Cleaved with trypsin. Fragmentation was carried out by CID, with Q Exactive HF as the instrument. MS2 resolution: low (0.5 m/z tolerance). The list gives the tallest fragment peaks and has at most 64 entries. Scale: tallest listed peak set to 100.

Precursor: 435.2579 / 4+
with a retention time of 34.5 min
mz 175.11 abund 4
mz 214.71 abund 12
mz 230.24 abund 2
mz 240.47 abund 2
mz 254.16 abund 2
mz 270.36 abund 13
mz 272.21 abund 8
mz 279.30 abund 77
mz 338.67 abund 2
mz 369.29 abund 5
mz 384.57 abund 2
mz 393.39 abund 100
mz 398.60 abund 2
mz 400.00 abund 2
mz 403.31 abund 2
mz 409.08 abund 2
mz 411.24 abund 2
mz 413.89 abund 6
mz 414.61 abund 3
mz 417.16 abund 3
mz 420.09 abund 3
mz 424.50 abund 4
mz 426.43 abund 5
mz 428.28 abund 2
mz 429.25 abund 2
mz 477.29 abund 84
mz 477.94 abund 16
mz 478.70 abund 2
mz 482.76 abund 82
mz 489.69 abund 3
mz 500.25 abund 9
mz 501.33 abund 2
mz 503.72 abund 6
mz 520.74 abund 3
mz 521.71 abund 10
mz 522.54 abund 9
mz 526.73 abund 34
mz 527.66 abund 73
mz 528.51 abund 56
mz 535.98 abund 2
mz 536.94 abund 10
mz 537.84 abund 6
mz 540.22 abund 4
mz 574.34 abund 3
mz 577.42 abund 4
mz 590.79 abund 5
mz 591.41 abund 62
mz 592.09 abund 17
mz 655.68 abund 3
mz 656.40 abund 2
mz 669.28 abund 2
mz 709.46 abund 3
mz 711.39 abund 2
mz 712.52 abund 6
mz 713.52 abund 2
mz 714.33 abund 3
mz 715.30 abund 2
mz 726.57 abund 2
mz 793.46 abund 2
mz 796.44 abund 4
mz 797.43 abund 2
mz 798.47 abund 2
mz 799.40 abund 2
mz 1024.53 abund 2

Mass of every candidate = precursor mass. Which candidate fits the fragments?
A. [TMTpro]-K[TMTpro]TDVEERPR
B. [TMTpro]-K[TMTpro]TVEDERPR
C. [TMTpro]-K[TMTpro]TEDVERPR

A = [TMTpro]-K[TMTpro]TDVEERPR. Series b and y, matched ions: 15 for A, 12 for B and 13 for C.

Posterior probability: 0.99
Assignments: y1 = 175.11, y2 = 272.21, y3 = 428.28, y3(2+) = 214.71, y4(2+) = 279.30, y6(2+) = 393.39, b1(2+) = 369.29, b3(2+) = 477.29, b4(2+) = 526.73, b5(2+) = 591.41, y4-H2O(2+) = 270.36, a1 = 709.46